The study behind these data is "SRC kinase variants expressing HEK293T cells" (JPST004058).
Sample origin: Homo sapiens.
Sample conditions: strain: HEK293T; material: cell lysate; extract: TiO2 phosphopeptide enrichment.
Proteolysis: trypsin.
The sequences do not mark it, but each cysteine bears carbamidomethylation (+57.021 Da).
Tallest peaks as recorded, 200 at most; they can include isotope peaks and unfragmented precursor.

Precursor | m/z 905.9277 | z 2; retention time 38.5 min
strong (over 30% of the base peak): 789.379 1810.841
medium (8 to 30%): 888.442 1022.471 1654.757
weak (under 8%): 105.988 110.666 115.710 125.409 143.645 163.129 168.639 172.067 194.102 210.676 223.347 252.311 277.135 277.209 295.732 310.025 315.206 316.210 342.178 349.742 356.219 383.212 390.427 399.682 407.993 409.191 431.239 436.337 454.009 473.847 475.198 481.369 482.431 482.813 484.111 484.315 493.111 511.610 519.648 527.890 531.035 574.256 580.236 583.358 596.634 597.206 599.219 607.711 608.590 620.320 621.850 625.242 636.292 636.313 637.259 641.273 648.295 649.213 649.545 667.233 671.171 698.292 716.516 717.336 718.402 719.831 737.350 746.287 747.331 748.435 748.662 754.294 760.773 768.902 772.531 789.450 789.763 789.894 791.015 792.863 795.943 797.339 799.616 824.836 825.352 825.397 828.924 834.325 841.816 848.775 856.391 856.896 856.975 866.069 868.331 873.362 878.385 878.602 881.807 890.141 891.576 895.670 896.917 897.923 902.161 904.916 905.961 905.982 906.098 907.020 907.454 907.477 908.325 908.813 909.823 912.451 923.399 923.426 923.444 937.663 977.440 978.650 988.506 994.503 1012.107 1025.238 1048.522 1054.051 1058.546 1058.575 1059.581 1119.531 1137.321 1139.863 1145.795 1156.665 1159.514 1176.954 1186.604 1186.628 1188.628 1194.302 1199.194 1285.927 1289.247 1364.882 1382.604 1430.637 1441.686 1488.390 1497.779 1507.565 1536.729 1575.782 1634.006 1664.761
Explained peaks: 315.206 is y3 | 597.206 is int. PQY(ph)Q | 625.242 is b5 | 789.379 is y7 | 856.391 is y15^2+ | 888.442 is y8 | 896.917 is precursor-H2O^2+ | 923.399 is b8 | 1022.471 is b9 | 1058.546 is y10 | 1119.531 is b10 | 1186.604 is y11 | 1654.757 is y14 | 1664.761 is b15 | 1810.841 is precursor
Candidate: VGPQY(ph)QAVVPDFDPAK
Confidence: 99%
Close rivals: -
Molecular formula: C80H120N19O27P
Error: +3.9 ppm
Intensity explained: 61%
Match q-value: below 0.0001
Protein: REST corepressor 1 (RCOR1, Q9UKL0)
Location: 107-122
Species: Homo sapiens
Neutral mass: 1809.841 Da
Order not fixed by the main ion series: P3-Y5, A7-V8, D11-D13, P14-A15